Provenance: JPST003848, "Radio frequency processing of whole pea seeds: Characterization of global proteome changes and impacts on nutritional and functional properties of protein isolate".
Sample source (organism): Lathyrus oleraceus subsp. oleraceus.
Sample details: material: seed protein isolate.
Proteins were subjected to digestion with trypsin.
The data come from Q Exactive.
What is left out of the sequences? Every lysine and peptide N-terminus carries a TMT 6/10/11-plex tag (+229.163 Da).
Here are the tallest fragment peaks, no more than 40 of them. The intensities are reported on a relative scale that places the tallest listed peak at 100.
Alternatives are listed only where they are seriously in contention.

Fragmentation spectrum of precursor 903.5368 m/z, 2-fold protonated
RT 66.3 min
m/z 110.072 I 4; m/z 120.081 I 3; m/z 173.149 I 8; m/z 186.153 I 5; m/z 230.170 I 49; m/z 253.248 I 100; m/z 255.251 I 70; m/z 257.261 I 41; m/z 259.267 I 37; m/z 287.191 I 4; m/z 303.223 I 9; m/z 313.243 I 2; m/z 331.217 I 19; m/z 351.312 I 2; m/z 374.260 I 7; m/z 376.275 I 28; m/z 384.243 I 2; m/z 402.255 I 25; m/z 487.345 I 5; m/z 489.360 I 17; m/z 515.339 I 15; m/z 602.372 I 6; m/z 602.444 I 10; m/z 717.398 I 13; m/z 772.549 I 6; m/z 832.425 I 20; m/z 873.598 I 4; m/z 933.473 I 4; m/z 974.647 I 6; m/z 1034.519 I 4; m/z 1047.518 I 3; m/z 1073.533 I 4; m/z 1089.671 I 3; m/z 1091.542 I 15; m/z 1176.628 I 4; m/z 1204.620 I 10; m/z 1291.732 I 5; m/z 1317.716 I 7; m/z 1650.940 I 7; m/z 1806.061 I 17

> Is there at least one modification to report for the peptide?
Nope.

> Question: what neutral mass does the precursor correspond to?
Using (m/z − 1.00728) × 2, the mass is 1805.059 Da.

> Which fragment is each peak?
{"y1": 376.275, "y2": 489.360, "y3": 602.444, "y5": 772.549, "y6": 873.598, "y7": 974.647, "y8": 1089.671, "y10": 1291.732, "b1": 331.217, "b2": 402.255, "b3": 515.339, "b4": 602.372, "b5": 717.398, "b6": 832.425, "b7": 933.473, "b8": 1034.519, "b9": 1091.542, "b10": 1204.620, "b11": 1317.716, "b2-H2O": 384.243, "b9-H2O": 1073.533, "a1": 303.223, "a2": 374.260, "a3": 487.345, "a10": 1176.628, "precursor": 1806.061, "cleaved tag": 230.170}

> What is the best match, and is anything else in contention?
#1 TALSDDTTGLLLK [99%]

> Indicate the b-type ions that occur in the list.
b1, b2, b3, b4, b5, b6, b7, b8, b9, b10 and b11.

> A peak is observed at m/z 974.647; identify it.
The peak at m/z 974.647 belongs to y7, i.e. the last 7 residues (TTGLLLK), charge 1+.